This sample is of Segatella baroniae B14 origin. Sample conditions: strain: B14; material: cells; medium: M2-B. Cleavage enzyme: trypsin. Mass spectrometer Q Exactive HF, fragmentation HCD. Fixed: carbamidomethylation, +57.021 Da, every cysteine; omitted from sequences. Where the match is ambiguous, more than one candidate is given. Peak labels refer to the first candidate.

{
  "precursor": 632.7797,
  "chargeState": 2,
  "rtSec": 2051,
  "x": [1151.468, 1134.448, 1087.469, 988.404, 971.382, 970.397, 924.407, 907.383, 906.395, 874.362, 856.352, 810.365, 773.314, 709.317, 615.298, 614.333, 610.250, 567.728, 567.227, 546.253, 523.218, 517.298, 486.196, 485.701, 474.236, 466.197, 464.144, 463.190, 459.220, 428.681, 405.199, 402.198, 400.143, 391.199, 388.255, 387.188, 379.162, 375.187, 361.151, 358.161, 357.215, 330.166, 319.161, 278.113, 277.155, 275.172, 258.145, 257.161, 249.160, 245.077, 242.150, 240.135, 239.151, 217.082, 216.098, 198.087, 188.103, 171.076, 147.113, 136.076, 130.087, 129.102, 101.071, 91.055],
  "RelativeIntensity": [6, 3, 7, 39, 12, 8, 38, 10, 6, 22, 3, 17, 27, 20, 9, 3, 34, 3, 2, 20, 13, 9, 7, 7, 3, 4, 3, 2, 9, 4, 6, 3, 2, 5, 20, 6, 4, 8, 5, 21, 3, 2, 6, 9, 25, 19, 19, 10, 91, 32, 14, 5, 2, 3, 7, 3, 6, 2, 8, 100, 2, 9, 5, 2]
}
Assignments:
* 147.113 = y1
* 319.161 = y3
* 466.197 = y4
* 523.218 = y5
* 610.250 = y6
* 773.314 = y7
* 874.362 = y8
* 988.404 = y9
* 1151.468 = y10
* 277.155 = b2
* 391.199 = b3
* 129.102 = y1-H2O
* 130.087 = y1-NH3
* 402.198 = y4-CH4SO
* 459.220 = y5-CH4SO
* 546.253 = y6-CH4SO
* 709.317 = y7-CH4SO
* 810.365 = y8-CH4SO
* 856.352 = y8-H2O
* 428.681 = y8-H2O^2
* 924.407 = y9-CH4SO
* 970.397 = y9-H2O
* 971.382 = y9-NH3
* 485.701 = y9-H2O^2
* 486.196 = y9-NH3^2
* 1087.469 = y10-CH4SO
* 1134.448 = y10-NH3
* 567.227 = y10-H2O^2
* 567.728 = y10-NH3^2
* 474.236 = b4-H2O
* 249.160 = a2
* 188.103 = internal-NT-CO
* 198.087 = internal-NT-H2O
* 216.098 = internal-NT
* 278.113 = internal-YN
* 361.151 = internal-YNT-H2O
* 379.162 = internal-YNT
* 136.076 = immonium Y
Interpretation: LYNTYSGM[Oxidation]GDK - 0.99
Modified residues: oxidation on M8 | Chemical formula: C54H81N13O20S | Calculated monoisotopic mass: 1263.5442 Da | Precursor error: +0.5 ppm | Share of listed intensity explained: 72% | Species: Segatella baroniae | Neutral mass: 1263.545 Da